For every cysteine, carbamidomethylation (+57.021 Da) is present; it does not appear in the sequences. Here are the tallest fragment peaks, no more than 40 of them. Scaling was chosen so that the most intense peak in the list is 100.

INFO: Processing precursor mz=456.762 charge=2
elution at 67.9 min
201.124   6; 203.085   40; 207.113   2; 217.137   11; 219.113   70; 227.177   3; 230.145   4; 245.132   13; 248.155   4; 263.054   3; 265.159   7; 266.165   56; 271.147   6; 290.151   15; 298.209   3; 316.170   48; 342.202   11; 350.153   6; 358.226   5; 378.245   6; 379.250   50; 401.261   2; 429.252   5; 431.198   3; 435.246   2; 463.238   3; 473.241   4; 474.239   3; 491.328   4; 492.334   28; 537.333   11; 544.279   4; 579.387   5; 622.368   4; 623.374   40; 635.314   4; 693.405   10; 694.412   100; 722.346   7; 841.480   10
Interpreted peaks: 266.165 y_2 +DK[+4.0251] | 379.250 y_3 +I | 492.334 y_4 +I | 623.374 y_5 +M | 694.412 y_6 +A | 841.480 y_7 +F | 219.113 b_2 +AF | 290.151 b_3 +A | 248.155 y_2-H2O | 203.085 internal-AM | 217.137 internal-MI-CO | 227.177 internal-II | 245.132 internal-MI | 316.170 internal-AMI | 342.202 internal-IID | 350.153 internal-FAM | 429.252 internal-AMII | 463.238 internal-FAMI | 473.241 internal-MIID
Interpretation: AFAMIIDK[+4.0251]
Confidence: very strong
Modified residues: a SILAC label on K8; Molecular formula: C42H65[2H]4N9O11S; Calculated monoisotopic mass: 911.5088 Da; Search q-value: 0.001; Neutral mass: 911.509 Da

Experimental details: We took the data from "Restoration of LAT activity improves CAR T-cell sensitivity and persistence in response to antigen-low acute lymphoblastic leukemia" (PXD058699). The origin of the sample is Homo sapiens. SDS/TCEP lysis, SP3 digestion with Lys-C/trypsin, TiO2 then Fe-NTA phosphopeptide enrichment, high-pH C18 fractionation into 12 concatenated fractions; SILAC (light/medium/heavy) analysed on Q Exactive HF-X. The sample: strain: Jurkat (CD22BBz CAR clone) co-incubated with NALM6; material: cells; time: 15 min co-incubation; extract: phosphopeptides (TiO2 and Fe-NTA enrichment); fraction: high pH fraction 11. The protease used was trypsin. Data were collected with HCD fragmentation on Q Exactive HF-X.